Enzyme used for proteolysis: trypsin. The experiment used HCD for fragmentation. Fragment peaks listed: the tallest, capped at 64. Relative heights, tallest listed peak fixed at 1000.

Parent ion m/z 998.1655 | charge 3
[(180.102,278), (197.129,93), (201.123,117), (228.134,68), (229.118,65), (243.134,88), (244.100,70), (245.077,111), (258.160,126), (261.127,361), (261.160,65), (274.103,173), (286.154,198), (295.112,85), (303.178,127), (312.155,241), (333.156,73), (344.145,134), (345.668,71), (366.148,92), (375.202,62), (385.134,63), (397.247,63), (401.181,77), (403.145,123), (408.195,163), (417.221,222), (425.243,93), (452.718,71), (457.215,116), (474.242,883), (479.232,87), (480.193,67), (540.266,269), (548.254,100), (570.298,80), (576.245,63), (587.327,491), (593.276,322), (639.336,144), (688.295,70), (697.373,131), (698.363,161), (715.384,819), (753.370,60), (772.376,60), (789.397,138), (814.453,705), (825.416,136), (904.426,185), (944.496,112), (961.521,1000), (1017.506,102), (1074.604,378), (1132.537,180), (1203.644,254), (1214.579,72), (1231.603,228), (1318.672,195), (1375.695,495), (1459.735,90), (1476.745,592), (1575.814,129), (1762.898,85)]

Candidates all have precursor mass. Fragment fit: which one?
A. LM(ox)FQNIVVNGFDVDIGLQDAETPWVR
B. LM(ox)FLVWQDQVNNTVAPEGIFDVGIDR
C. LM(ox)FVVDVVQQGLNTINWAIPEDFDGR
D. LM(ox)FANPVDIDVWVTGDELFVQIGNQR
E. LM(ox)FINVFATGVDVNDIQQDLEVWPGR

D. Matches (b and y ions) = 3 for A, 2 for B, 3 for C, 22 for D and 2 for E.

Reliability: 0.99
Explained peaks:
| m/z | ion |
|---|---|
| 197.13 | b2-CH4SO |
| 201.12 | internal VT |
| 228.13 | internal VQ |
| 229.12 | internal DI |
| 243.13 | internal EL |
| 245.08 | internal DE |
| 261.13 | b2 |
| 261.16 | internal LF |
| 274.10 | internal TGD |
| 286.15 | y2-NH3 |
| 295.11 | internal M(ox)F |
| 303.18 | y2 |
| 312.16 | internal PVD |
| 333.16 | internal FAN |
| 344.15 | internal DID |
| 366.15 | internal M(ox)FA |
| 375.20 | internal FVQ |
| 401.18 | internal DVW |
| 403.15 | internal TGDE |
| 408.20 | b3 |
| 417.22 | y3 |
| 425.24 | internal PVDI |
| 457.22 | y4-NH3 |
| 474.24 | y4 |
| 479.23 | b4 |
| 480.19 | internal M(ox)FAN |
| 540.27 | internal PVDID |
| 570.30 | y5-NH3 |
| 576.25 | b5-NH3 |
| 587.33 | y5 |
| 593.28 | b5 |
| 639.34 | internal PVDIDV |
| 698.36 | y6-NH3 |
| 715.38 | y6 |
| 772.38 | b7-NH3 |
| 789.40 | b7 |
| 814.45 | y7 |
| 904.43 | b8 |
| 944.50 | y8-NH3 |
| 961.52 | y8 |
| 1017.51 | b9 |
| 1074.60 | y9 |
| 1132.54 | b10 |
| 1203.64 | y10 |
| 1214.58 | b11-NH3 |
| 1231.60 | b11 |
| 1318.67 | y11 |
| 1375.70 | y12 |
| 1476.75 | y13 |
| 1575.81 | y14 |